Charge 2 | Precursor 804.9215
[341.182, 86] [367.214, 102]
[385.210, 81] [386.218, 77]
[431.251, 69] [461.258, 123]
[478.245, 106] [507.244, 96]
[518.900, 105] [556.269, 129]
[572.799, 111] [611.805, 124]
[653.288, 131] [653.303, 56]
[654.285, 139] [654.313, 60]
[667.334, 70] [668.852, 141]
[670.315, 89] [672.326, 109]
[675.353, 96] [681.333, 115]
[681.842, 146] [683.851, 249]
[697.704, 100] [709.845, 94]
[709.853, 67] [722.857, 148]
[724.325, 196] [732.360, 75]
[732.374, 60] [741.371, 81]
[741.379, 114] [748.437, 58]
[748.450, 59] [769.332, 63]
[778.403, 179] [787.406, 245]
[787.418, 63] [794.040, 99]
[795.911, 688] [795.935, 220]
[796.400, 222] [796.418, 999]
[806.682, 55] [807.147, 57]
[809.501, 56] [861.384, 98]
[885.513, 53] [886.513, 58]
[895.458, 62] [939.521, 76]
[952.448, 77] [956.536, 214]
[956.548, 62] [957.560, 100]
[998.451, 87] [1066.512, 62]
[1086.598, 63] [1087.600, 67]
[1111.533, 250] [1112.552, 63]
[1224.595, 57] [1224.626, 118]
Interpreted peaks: 748.45 -> y6, 885.51 -> y7, 956.55 -> y8, 683.85 -> y12(2+), 653.29 -> b6, 724.33 -> b7, 861.38 -> b8, 998.45 -> b9, 1111.53 -> b10, 556.27 -> b10(2+), 1224.63 -> b11, 681.33 -> b12(2+), 367.21 -> y3-H2O, 939.52 -> y8-NH3, 672.33 -> b12-H2O(2+), 722.86 -> b13-H2O(2+), 795.91 -> prec-H2O(2+), 796.40 -> prec-NH3(2+), 796.42 -> prec-H2O(2+) isotope, 886.51 -> y7 isotope
Best match: ELGSHEAHHLLHTK (very high)
Mods: none; Chemical formula: C70H109N23O21; Calculated monoisotopic mass: 1607.8168 Da; Matched intensity: 48%; Cleavages seen: 8 of 13; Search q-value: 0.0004; Source protein: NAD(P)H-quinone oxidoreductase subunit I, chloroplastic (NEF87_001209, A0ABY6HR14); Position in protein: 556-569; Organism: Candidatus Lokiarchaeum; Neutral mass: 1607.828 Da; Stretches of unproven order: E1-L2, G3-E6, T13-K14

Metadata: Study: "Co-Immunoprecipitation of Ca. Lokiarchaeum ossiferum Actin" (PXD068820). Taxonomy: Candidatus Lokiarchaeum ossiferum. Sample details: material: formaldehyde-crosslinked cell lysate; treatment: IgG beads (control); extract: immunoprecipitation, on-bead digest. Protease: trypsin. The mass spectrometer was timsTOF HT.